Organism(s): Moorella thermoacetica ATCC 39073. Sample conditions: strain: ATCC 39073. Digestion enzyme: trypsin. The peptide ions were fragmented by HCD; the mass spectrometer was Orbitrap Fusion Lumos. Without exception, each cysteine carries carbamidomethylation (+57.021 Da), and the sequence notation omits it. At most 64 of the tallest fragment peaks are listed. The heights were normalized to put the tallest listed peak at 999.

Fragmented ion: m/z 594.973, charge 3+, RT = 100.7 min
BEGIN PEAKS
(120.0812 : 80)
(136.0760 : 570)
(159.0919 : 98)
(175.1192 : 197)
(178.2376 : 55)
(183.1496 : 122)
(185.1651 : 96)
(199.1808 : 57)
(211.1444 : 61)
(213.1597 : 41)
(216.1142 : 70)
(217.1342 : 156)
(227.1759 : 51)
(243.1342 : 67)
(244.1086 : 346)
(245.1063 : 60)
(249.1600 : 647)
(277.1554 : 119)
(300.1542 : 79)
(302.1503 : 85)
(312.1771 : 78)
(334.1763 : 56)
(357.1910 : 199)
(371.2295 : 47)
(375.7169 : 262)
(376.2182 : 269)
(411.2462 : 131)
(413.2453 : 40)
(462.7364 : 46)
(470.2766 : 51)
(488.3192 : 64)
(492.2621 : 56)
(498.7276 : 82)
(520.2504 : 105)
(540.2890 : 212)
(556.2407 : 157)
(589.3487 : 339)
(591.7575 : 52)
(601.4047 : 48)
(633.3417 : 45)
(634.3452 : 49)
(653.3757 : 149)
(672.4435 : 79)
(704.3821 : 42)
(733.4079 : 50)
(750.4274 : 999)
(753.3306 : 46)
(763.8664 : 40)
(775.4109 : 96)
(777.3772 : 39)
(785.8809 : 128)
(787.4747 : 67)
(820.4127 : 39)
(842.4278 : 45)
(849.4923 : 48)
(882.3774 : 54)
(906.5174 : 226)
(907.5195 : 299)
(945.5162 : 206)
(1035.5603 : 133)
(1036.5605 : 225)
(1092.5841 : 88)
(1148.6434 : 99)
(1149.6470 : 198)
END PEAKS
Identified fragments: 175.1192 is y1 +R, 488.3192 is y4 +TLV, 601.4047 is y5 +L, 672.4435 is y6 +A, 787.4747 is y7 +D, 785.8809 is y14 2+, 842.4278 is y15 2+ +I, 213.1597 is b2 +VI, 777.3772 is y14-NH3 2+, 185.1651 is a2, 120.0812 is F immonium
Proposed peptide: VIAIQGNFDDALTLVR and a calcium ion in place of two protons (+37.947 Da), position not fixed by the fragments (confidence 40%)